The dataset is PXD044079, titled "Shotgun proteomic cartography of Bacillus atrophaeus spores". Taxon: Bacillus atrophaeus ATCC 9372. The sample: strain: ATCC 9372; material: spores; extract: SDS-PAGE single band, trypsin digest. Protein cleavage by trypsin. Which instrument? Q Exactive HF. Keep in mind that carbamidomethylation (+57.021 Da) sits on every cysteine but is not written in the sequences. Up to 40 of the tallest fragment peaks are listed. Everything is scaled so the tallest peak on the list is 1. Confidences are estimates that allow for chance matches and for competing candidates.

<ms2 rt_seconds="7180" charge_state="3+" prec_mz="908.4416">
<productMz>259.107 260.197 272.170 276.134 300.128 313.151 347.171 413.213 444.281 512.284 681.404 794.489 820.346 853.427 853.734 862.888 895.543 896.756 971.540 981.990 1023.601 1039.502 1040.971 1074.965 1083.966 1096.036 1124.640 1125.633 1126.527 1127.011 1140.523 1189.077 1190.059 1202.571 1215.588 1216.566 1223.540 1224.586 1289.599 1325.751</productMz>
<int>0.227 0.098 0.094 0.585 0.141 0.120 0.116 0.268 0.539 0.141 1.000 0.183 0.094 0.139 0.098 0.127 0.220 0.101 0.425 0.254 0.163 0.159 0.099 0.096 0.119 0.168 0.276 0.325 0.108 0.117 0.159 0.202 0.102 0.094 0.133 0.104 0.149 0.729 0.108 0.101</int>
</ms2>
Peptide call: FQAGELDWAGMPLGQLPTESLPSLK with a calcium ion in place of two protons (+37.947 Da); the site is not settled, possible
Identified fragments: y23^2+ 1224.586; b2 276.134; y4 444.281; y18^2+ 981.990; b2-NH3 259.107; y22^2+ 1189.077; y20^2+ 1096.036; y19^2+ 1039.502; y16^2+ 853.427; y23-H2O^2+ 1215.588; b3 347.171; y2 260.197